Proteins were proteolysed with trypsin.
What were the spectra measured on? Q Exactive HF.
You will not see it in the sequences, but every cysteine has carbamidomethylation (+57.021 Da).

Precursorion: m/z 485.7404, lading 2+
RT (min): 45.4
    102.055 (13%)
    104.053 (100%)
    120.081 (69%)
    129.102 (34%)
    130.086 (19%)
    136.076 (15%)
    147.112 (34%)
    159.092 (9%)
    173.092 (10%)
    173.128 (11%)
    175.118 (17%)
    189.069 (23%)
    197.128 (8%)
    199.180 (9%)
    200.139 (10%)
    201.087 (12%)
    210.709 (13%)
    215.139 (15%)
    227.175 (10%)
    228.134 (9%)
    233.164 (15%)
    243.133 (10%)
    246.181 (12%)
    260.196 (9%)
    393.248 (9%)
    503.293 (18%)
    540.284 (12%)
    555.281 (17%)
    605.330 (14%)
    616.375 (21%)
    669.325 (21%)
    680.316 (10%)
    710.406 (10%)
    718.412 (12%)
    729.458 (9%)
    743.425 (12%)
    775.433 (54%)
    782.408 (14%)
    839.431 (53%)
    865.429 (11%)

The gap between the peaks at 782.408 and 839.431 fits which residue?
The match is glycine (G): gap 57.023, residue mass 57.021.

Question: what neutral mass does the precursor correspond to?
Multiplying (m/z − 1.00728) by 2 gives a neutral mass of 969.466 Da.

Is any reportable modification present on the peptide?
Yes, it carries oxidation on M5.

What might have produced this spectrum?
MGLEM(+15.99)FVK (99%)

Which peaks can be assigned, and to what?
147.112 y1, 246.181 y2, 393.248 y3, 540.284 y4, 669.325 y5, 782.408 y6, 839.431 y7, 189.069 b2, 129.102 y1-H2O, 130.086 y1-NH3, 605.330 y5-CH4SO, 718.412 y6-CH4SO, 775.433 y7-CH4SO, 215.139 int. LE-CO, 243.133 int. LE, 102.055 Imm-E, 104.053 Imm-M, 120.081 Imm-F

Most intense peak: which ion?
The peak at m/z 104.053 is Imm-M: the immonium ion of methionine.

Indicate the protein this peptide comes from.
Alanine--glyoxylate aminotransferase (LOC116300507, A0A6P8I9I0, Actinia tenebrosa), residues 309 to 316.

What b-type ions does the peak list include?
b2.